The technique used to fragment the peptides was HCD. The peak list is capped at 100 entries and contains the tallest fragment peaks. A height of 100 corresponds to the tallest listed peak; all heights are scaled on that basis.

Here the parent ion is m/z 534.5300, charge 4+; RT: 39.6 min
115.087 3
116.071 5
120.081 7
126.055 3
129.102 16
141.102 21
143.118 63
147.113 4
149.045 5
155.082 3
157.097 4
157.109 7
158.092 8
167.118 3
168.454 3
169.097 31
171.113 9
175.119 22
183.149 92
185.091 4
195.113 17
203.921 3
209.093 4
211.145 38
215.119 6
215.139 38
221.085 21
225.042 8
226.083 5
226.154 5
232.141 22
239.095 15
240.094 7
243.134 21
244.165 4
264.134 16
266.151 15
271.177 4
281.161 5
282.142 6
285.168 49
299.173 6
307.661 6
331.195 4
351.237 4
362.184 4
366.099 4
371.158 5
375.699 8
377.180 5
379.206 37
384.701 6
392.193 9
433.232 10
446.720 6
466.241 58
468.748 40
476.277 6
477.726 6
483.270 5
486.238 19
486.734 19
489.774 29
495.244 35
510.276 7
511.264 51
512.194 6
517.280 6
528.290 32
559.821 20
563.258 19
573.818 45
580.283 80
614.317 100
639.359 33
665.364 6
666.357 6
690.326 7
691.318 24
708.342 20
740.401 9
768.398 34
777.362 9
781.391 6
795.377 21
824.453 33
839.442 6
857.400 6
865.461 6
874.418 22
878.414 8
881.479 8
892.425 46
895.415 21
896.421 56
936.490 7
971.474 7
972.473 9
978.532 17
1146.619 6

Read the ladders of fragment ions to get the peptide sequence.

A precursor at m/z 534.5300 with charge 4+ means a neutral mass of 2134.091 Da.

From a start of water plus a proton (19.018), the y ions read from the C-terminal end:
y1 175.119: +156.101 = R
y2 232.141: +57.022 = G
y3 379.206: +147.065 = F
y4 466.241: +87.035 = S
y5 580.283: +114.042 = N
y6 708.342: +128.059 = Q
y7 795.377: +87.035 = S
y8 892.425: +97.048 = P
Gap from the last y ion to MH+: 1242.67 = a gap of unknown composition

b series, N-terminal residue first, counted from a proton (1.007):
b2 285.168: +284.161 = a gap, perhaps Q + R
b4 511.264: +226.096 = a gap, perhaps E + P
b5 639.359: +128.095 = K
b6 768.398: +129.039 = E
b7 865.461: +97.063 = P
b8 936.490: +71.029 = A
b10 1146.619: +210.129 = a gap, perhaps L/I + P

Given the precursor mass, the b ion at 1146.619 and the y ion at 892.425 break bonds that are 97.06 apart: P

That gives <gap 284.161><gap 226.096>KEPA<gap 210.129>PPSQNSFGR; these steps do not settle the rest.

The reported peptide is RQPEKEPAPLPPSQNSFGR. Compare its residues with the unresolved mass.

284.161: RQ, 284.160 by calculation
226.096: PE, 226.095 by calculation
210.129: PL, 210.137 by calculation
Its calculated mass is 2134.092 Da, and the precursor gives 2134.091.

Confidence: high
Labelled peaks: F immonium = 120.08 | PA-CO internal = 141.10 | PS-CO internal = 157.10 | y(1)-H2O = 157.11 | y(1)-NH3 = 158.09 | PP-CO internal = 167.12 | PA internal = 169.10 | y(1) = 175.12 | PL-CO internal = 183.15 | PS internal = 185.09 | PP internal = 195.11 | PL internal = 211.15 | y(2) = 232.14 | PPS-H2O internal = 264.13 | PAP internal = 266.15 | PPS internal = 282.14 | b(2) = 285.17 | y(3)-NH3 = 362.18 | b(6)-H2O++ = 375.70 | y(3) = 379.21 | b(6)++ = 384.70 | b(7)++ = 433.23 | y(8)++ = 446.72 | y(4) = 466.24 | b(8)++ = 468.75 | a(4) = 483.27 | y(9)-H2O++ = 486.24 | y(9)-NH3++ = 486.73 | y(9)++ = 495.24 | b(4) = 511.26 | b(9)++ = 517.28 | y(5)-NH3 = 563.26 | b(10)++ = 573.82 | y(5) = 580.28 | b(5) = 639.36 | y(6)-H2O = 690.33 | y(6)-NH3 = 691.32 | y(6) = 708.34 | a(6) = 740.40 | b(6) = 768.40 | y(7)-H2O = 777.36 | y(7) = 795.38 | b(7) = 865.46 | y(8)-H2O = 874.42 | y(8) = 892.43 | b(8) = 936.49 | y(9)-H2O = 971.47 | b(10) = 1146.62